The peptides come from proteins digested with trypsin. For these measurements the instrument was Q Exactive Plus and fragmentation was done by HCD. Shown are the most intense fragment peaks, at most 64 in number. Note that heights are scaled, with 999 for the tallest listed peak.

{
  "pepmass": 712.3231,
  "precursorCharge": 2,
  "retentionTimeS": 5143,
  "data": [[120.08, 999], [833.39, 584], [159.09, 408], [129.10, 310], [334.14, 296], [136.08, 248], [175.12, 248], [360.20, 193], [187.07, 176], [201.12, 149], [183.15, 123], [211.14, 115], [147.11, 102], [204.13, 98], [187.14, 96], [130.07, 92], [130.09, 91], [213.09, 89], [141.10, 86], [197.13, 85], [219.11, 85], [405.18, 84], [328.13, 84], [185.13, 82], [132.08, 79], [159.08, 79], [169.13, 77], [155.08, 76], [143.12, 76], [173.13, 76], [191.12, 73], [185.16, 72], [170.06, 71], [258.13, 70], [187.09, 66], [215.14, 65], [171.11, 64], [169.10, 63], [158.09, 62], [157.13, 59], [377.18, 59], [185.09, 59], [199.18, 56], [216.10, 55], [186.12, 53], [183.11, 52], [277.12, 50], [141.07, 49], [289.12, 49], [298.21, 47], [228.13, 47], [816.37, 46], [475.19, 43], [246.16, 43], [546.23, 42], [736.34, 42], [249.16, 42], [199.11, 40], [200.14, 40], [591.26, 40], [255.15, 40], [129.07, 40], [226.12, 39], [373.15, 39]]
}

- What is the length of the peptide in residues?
  The peptide is 13 residues long.

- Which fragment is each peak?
  175.12 [y1 +R] | 246.16 [y2 +A] | 360.20 [y3 +N] | 736.34 [y7] | 833.39 [y8 +P] | 187.07 [b2 +GE] | 334.14 [b3 +F] | 405.18 [b4 +A] | 591.26 [b5 +W] | 158.09 [y1-NH3] | 816.37 [y8-NH3] | 159.08 [a2] | 377.18 [a4] | 155.08 [internal PG] | 191.12 [internal FA-CO] | 219.11 [internal FA] | 277.12 [internal EF] | 120.08 [Imm-F] | 159.09 [Imm-W]

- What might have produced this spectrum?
  GEFAWPGFGDNAR
Certainty: very high, 99%